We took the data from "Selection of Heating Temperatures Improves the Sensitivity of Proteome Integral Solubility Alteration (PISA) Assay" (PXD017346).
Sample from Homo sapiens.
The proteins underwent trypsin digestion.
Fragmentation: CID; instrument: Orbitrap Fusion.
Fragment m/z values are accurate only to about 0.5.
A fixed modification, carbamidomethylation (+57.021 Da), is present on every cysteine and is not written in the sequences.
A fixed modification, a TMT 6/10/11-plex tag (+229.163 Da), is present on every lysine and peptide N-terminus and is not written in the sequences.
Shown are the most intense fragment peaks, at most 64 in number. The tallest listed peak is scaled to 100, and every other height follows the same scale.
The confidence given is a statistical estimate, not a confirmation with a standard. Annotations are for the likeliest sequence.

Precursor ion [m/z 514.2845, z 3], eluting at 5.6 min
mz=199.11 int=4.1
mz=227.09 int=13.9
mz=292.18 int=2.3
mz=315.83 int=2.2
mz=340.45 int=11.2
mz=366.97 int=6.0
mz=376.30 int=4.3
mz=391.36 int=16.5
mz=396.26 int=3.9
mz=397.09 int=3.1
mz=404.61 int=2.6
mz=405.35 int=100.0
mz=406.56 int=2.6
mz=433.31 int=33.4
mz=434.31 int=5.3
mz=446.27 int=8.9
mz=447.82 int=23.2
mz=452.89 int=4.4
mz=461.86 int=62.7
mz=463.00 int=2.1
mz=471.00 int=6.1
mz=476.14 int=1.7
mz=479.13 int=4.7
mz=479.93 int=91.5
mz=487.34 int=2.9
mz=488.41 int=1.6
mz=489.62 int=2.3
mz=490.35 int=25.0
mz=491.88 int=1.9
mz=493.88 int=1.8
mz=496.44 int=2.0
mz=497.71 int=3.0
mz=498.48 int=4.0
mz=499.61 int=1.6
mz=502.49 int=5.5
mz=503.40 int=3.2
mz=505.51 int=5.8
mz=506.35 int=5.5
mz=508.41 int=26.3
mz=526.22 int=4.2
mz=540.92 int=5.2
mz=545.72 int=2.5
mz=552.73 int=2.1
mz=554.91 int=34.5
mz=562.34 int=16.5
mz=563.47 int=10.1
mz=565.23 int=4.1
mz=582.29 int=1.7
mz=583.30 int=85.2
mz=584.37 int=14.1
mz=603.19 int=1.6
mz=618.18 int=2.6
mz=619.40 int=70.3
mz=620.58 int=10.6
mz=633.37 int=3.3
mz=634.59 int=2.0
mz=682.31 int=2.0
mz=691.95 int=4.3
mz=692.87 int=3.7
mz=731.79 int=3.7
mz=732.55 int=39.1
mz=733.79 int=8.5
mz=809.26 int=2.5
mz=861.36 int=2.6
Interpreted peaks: 376.30 -> y1, 433.31 -> y2, 562.34 -> y3, 619.40 -> y4, 732.55 -> y5, 479.93 -> y7++, 446.27 -> b2, 292.18 -> b3++, 405.35 -> b5++, 461.86 -> b6++, 490.35 -> b7++, 554.91 -> b8++, 583.30 -> b3 or b9++, 508.41 -> parent-H2O+++, 434.31 -> y2 isotope, 620.58 -> y4 isotope
Call: TDHPEIGEGK
Assignment confidence: 99%
Chemical formula: C61[13C]8H111N15[15N]2O22
Monoisotopic mass: 1539.8299 Da
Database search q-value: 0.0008
Protein's organism: Homo sapiens
Neutral mass: 1539.832 Da
Stretches of unproven order: T1-D2, P4-E5